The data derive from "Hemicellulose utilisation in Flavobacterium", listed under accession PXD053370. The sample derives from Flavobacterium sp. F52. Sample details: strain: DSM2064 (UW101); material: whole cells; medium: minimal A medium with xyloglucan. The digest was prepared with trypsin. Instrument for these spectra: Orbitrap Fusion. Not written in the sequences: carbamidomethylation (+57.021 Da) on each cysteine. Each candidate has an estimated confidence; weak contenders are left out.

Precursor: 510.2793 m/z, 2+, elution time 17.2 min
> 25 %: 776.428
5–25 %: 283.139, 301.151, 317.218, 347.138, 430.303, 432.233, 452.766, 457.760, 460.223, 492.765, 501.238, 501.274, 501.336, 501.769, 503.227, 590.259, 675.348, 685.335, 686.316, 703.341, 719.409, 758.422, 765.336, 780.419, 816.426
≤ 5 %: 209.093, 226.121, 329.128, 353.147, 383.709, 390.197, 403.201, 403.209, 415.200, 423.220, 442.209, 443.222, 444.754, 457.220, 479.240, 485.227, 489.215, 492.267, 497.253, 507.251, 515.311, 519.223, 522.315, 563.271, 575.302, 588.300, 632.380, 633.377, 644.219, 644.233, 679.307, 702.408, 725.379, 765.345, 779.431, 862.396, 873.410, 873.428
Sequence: DKGSMAIIGK (near certain)
Calculated monoisotopic mass: 1018.5481 Da; Explained intensity: 63%; Backbone bonds with an ion: 8 of 9; Measured neutral mass: 1018.544 Da; Residues the ladder does not order: G9-K10
Peak identities: b2-18 at 226.121; b3-18 at 283.139; b3 at 301.151; y3 at 317.218; internal GSMA at 347.138; internal SMAI at 403.201; y4 at 430.303; y9^2 at 452.766; precursor-18^2 at 501.274; y5 at 501.336; precursor-17^2 at 501.769; b5 at 519.223; b6 at 590.259; y6 at 632.380; a7 at 675.348; b7-18 at 685.335; b7-17 at 686.316; b7 at 703.341; y7 at 719.409; y8-18 at 758.422; y8 at 776.428; b8 at 816.426